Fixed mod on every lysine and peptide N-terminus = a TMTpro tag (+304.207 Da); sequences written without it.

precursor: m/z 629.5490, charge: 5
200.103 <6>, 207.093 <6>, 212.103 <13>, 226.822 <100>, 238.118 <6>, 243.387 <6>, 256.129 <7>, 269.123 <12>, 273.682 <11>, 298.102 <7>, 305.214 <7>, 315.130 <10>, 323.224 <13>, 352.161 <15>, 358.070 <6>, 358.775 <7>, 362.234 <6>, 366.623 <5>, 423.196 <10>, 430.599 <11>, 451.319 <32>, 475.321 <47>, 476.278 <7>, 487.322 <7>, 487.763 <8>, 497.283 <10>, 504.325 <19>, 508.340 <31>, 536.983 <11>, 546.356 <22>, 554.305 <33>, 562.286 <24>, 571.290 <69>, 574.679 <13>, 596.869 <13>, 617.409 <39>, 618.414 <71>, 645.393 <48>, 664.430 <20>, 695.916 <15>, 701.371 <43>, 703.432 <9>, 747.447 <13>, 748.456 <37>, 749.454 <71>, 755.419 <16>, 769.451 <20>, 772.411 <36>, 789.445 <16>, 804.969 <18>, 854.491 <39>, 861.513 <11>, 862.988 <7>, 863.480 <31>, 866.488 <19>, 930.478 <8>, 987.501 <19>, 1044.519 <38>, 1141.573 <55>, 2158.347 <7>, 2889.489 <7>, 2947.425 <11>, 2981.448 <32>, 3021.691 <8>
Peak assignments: 305.214 (tag ion), 315.130 (AQD internal), 362.234 (b1+), 430.599 (y6+++), 451.319 (y1+), 475.321 (b2+), 536.983 (y9+++), 546.356 (b3+), 574.679 (y10+++), 596.869 (y5++), 645.393 (y6++), 695.916 (y7++), 769.451 (y8++), 772.411 (b5-NH3+), 789.445 (b5+), 804.969 (y9++), 861.513 (y10++)
Best match: GIAQDAGGM(+15.99)GLMIAFTPHDGKK (prob. 0.55); or GIAQDAGGMGLM(+15.99)IAFTPHDGKK (prob. 0.45)
The site of the modification is ambiguous.
Observed mass: 3142.709 Da

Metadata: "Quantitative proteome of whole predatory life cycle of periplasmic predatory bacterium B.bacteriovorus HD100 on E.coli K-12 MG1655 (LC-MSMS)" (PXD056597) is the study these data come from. The sample is from Bdellovibrio bacteriovorus HD100. Experimental condition: strain: HD100 and K-12 MG1655; material: cell pellet; genotype: wild type; medium: Ca/HEPES buffer. Cleavage enzyme: trypsin. Instrument | Orbitrap Fusion Lumos.